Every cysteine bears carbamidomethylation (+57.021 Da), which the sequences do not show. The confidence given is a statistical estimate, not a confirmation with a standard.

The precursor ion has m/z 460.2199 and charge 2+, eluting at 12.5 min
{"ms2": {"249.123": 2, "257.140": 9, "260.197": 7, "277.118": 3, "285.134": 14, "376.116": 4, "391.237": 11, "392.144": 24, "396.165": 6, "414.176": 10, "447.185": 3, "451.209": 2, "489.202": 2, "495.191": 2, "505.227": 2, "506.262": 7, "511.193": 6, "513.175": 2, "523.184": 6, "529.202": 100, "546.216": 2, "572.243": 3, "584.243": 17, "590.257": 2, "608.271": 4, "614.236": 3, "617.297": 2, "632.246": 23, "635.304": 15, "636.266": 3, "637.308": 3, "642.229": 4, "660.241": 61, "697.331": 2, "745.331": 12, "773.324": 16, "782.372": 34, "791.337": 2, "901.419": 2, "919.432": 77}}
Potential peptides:
* HFEDMLK (99%)
Modified residues: none | Precursor error: -1.8 ppm | Explained intensity: 90% | Cleavages seen: 6 of 6 | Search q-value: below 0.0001 | Source protein: Aldose 1-epimerase (Amuc_1309, B2URP8) | Location: 49-55
Matched peaks: int. FE-CO at 249.12; a2 at 257.14; y2 at 260.20; int. FE at 277.12; b2 at 285.13; int. EDM at 376.12; y3 at 391.24; int. FED at 392.14; b3-H2O at 396.17; b3 at 414.18; precursor-H2O²⁺ at 451.21; int. EDML at 489.20; y4 at 506.26; b4-H2O at 511.19; int. FEDM at 523.18; b4 at 529.20; y5-H2O at 617.30; a5 at 632.25; y5 at 635.30; b5-H2O at 642.23; b5 at 660.24; a6 at 745.33; b6 at 773.32; y6 at 782.37; precursor at 919.43

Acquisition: The specimen is from Akkermansia muciniphila ATCC BAA-835. Sample conditions: strain: ATCC BAA-835; treatment: monoculture; medium: BHI base medium; material: cell pellet; time: 24 h. The enzyme used for digestion was trypsin. Spectra were acquired on timsTOF Pro.